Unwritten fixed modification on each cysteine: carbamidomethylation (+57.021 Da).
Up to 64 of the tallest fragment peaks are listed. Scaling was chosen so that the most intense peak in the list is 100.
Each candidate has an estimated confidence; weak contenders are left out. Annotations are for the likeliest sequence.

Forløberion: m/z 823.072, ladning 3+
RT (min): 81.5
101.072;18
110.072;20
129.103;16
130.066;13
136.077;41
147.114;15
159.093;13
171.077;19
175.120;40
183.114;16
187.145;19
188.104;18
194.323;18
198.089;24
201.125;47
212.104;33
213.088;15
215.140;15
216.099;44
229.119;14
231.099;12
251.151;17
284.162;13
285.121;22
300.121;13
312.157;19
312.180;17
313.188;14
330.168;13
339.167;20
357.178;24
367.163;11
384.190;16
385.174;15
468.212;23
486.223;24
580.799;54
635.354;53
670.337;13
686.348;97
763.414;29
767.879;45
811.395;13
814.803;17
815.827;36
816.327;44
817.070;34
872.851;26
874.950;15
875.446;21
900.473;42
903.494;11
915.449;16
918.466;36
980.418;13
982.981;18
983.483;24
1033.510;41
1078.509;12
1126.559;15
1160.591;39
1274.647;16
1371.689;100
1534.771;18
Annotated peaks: y1 175.12; y5 635.35; y6 763.41; y7 900.47; y9 1160.59; y9²⁺ 580.80; y11 1371.69; y11²⁺ 686.35; y12²⁺ 767.88; y14²⁺ 874.95; y15²⁺ 918.47; y16²⁺ 982.98; y17²⁺ 1033.51; y19²⁺ 1126.56; b2 216.10; b2-H2O 198.09; b3-H2O 285.12; b4-H2O 384.19; b4-NH3 385.17; b5-NH3 486.22; b9-H2O 915.45; b10-H2O 1078.51; a1 101.07; a2 188.10; parent-H2O³⁺ 817.07; internal VT-H2O 183.11; internal TL-CO 187.15; internal VT 201.13; internal PN 212.10; internal TE-H2O 213.09; internal TL 215.14; internal TE 231.10; internal VTE-H2O 312.16; internal VTE 330.17; imm H 110.07; imm Y 136.08; y14²⁺ M+1 875.45; y16²⁺ M+1 983.48
Interpretation: QSSVTESTLYPNPYHQPYISR
ID confidence: 0.99
Modified residues: none
Calculated mass: 2466.1816 Da
Explained intensity: 71%
Protein: Tumor protein p63-regulated gene 1 protein (TPRG1, Q6ZUI0)
Position in protein: 44-64
Protein's organism: Homo sapiens
Precursor neutral mass: 2466.194 Da
Residues whose order the peaks leave open: Q1-S2, S3-V4, T8-L9, P11-N12, P13-Y14, P17-S20

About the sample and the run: The sample is from Homo sapiens. Sample conditions: material: saliva; clinical group: healthy. Protein cleavage by trypsin. Fragmentation = HCD.